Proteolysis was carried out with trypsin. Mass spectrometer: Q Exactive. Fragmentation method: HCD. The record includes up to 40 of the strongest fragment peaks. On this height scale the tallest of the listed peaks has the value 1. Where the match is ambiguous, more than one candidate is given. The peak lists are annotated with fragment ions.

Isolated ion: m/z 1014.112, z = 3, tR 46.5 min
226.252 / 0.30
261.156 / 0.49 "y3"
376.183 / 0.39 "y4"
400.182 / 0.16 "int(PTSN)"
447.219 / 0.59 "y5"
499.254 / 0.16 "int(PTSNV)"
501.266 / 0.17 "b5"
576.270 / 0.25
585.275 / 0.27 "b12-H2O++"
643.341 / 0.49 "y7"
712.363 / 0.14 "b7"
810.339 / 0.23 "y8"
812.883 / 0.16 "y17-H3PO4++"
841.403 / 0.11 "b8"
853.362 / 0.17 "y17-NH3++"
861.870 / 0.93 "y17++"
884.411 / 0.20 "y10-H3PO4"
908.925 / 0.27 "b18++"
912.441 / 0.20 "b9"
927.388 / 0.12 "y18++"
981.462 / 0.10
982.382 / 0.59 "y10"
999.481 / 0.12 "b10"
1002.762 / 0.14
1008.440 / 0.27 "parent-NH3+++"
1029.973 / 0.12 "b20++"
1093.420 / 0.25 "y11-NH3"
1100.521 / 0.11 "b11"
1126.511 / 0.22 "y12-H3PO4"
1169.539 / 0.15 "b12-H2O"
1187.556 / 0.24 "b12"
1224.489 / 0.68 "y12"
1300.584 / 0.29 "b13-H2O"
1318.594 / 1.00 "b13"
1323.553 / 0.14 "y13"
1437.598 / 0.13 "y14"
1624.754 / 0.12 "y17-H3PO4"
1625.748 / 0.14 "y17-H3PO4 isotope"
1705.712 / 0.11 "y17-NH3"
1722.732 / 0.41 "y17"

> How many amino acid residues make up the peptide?
30 residues in total.

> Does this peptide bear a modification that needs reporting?
Reportable modification: yes; phosphorylation on S23.

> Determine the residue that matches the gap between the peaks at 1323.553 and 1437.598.
Here the gap is 114.045, a match for asparagine (N) with its residue mass of 114.043.

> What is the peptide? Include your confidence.
VSEGKPNEASTSMPTSNVNQGDS[Phospho]PVADGGK 0.99

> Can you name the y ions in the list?
y3, y4, y5, y7, y8, y10, y12, y13, y14, y17 and y18.